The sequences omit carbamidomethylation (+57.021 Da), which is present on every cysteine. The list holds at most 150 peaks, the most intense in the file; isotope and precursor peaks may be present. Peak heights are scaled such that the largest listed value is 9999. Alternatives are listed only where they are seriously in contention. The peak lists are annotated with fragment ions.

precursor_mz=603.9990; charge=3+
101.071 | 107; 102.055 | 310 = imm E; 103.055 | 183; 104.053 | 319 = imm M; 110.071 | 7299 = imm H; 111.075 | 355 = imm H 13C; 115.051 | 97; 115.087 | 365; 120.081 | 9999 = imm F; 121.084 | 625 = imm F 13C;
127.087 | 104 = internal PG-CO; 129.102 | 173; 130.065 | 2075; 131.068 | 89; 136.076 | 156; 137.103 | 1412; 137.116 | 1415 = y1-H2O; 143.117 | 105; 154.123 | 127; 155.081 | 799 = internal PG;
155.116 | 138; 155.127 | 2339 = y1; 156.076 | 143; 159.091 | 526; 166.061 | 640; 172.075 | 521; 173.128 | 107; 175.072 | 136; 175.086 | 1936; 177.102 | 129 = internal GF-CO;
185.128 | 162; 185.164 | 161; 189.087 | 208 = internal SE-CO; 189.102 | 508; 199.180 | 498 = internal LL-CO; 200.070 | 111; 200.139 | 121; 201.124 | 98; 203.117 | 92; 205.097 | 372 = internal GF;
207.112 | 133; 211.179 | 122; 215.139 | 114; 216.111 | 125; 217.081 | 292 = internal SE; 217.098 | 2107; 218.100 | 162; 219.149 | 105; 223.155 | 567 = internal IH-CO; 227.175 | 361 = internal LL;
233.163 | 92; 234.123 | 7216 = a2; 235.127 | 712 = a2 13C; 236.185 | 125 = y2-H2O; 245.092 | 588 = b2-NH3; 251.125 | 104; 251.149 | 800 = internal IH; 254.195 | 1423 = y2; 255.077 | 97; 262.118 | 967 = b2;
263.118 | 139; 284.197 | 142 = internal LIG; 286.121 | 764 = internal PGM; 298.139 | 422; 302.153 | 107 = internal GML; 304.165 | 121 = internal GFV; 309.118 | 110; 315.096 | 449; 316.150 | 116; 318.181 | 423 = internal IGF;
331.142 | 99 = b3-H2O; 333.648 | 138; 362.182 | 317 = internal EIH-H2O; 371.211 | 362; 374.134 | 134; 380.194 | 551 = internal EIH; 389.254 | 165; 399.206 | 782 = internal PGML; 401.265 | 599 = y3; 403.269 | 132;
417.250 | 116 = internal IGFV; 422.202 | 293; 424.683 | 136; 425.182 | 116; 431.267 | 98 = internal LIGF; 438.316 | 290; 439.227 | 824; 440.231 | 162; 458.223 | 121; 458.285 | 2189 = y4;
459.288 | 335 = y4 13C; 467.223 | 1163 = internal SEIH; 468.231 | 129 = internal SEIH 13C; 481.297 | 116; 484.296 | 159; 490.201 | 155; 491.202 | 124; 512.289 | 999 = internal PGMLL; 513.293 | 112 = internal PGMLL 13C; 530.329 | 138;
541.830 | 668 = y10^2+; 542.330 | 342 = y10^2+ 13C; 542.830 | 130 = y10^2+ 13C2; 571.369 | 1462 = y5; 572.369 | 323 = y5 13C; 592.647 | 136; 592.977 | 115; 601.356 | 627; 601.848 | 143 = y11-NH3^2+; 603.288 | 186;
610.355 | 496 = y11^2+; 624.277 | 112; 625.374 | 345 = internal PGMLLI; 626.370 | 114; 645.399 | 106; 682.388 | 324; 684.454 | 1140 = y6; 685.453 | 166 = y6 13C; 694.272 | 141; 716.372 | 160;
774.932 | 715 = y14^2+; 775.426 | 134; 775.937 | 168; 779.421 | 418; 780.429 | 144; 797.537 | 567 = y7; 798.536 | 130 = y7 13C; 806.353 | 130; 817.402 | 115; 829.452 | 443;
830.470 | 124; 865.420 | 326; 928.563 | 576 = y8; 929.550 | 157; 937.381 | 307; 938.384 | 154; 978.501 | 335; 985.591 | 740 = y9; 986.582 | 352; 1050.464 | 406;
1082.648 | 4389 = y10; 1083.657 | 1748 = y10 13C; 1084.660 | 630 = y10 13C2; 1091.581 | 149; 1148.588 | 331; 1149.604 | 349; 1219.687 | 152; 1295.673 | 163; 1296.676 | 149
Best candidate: NFSEIHPGMLLIGFVK(+8) - near certain, 99%
Formula: C79[13C]6H132N18[15N]2O21S | Share of listed intensity explained: 71% | Cleavages seen: 12 of 15 | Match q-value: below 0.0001 | Observed mass: 1808.975 Da

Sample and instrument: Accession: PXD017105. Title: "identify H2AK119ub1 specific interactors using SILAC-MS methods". This sample is of Homo sapiens origin. The sample: strain: HEK293T; material: nuclear extract pull-down; extract: mononucleosome pull-down, in-gel digest; bait: H2AK119ub1 mononucleosome and unmodified H2A mononucleosome mixed. The sample was digested using trypsin. The instrument was Q Exactive, and the fragmentation method was HCD.